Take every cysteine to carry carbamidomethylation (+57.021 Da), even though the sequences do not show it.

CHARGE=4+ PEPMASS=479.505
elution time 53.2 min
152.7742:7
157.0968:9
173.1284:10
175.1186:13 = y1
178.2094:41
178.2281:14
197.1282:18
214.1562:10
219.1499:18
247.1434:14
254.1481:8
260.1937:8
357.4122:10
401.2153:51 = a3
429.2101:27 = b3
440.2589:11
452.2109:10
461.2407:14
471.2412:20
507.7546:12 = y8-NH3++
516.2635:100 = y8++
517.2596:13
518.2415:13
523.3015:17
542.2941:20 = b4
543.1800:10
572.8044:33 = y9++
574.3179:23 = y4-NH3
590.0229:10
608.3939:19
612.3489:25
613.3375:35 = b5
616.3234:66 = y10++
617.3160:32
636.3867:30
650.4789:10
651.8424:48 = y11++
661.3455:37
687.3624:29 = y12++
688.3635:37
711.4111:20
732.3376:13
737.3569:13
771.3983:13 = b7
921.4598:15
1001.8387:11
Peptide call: K[+114.0429]GEIAASIATHMRPYR - 90%
Share of listed intensity explained: 46% | Cleavages seen: 7 of 15 | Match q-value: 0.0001 | Neutral mass: 1913.991 Da

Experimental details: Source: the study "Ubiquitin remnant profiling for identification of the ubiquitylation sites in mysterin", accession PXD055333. This sample is of Homo sapiens origin. Sample conditions: strain: HEK293T; material: cells; genotype: mysterin RING finger and ATPase mutant (H4014N/K2426A/K2775A) overexpression; extract: K-ε-GG ubiquitin remnant peptide enrichment. Digestion of the proteins employed trypsin. Acquisition: HCD on Orbitrap Fusion Lumos.